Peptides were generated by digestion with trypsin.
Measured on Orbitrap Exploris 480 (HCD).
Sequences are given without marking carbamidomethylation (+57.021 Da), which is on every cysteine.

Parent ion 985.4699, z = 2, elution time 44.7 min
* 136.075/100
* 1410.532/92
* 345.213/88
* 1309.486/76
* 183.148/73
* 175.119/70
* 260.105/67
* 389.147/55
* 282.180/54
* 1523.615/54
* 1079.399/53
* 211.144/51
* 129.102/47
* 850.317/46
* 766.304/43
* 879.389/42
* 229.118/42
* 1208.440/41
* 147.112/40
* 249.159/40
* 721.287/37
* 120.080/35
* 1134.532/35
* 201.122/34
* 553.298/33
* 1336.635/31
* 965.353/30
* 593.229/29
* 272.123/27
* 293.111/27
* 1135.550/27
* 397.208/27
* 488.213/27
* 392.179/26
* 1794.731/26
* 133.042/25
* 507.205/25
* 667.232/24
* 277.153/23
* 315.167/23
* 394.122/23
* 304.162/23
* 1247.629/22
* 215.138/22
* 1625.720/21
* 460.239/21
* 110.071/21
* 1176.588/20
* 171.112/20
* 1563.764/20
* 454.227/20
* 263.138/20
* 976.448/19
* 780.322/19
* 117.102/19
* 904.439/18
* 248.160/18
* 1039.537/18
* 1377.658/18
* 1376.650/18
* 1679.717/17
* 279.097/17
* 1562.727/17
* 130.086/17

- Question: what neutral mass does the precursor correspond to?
  It comes to 1968.925 Da, via (m/z − 1.00728) × 2.

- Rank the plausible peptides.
  EVYEICHYFLGVDPTK (very strong, 99%)

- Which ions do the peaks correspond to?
  y1: 147.112
y2: 248.160
y3: 345.213
y4: 460.239
y9: 1039.537
y10: 1176.588
y11: 1336.635
b2: 229.118
b3: 392.179
b13: 1625.720
y1-H2O: 129.102
y1-NH3: 130.086
a2: 201.122
int(GVD): 272.123
immonium H: 110.071
immonium F: 120.080
immonium C(cam): 133.042
immonium Y: 136.075